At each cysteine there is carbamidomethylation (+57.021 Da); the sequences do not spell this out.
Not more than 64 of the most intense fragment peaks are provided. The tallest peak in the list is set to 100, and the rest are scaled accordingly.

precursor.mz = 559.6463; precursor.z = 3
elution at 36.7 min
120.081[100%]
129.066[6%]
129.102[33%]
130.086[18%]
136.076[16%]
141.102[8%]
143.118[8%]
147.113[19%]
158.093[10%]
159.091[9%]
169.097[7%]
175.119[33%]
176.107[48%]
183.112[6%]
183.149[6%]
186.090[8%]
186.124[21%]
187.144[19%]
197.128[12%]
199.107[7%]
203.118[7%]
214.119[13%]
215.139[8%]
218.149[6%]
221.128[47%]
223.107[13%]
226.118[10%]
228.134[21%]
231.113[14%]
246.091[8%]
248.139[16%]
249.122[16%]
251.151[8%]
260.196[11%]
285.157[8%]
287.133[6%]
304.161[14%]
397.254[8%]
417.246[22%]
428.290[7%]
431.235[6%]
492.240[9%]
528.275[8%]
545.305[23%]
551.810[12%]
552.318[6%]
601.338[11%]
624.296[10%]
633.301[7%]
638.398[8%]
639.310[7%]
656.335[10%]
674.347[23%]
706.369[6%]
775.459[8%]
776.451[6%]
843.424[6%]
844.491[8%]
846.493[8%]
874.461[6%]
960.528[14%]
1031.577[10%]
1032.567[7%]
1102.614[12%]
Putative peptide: FTINVAANAHLQHIK
Probability: 99%
Molecular formula: C76H121N23O20; Theoretical neutral mass: 1675.9158 Da; Precursor mass error: +0.7 ppm; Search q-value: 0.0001; Organism: Escherichia coli; Stretches of unproven order: F1-T2, I3-N4, L11-Q12
Marked peaks:
immonium F: 120.081
a2: 221.128
y1-H2O: 129.102
y1: 147.113
y1-NH3: 130.086
b2: 249.122
b2-H2O: 231.113
y8: 960.528
y10: 1102.614
y10^2+: 551.810
y11^2+: 601.338
y2: 260.196
y9: 1031.577
y6: 775.459
y3: 397.254
int. NVA: 285.157
y5: 638.398
y7: 846.493

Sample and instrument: The material is from Escherichia coli. The sample was digested using trypsin. The instrument in this experiment was Q Exactive; ions were fragmented by HCD.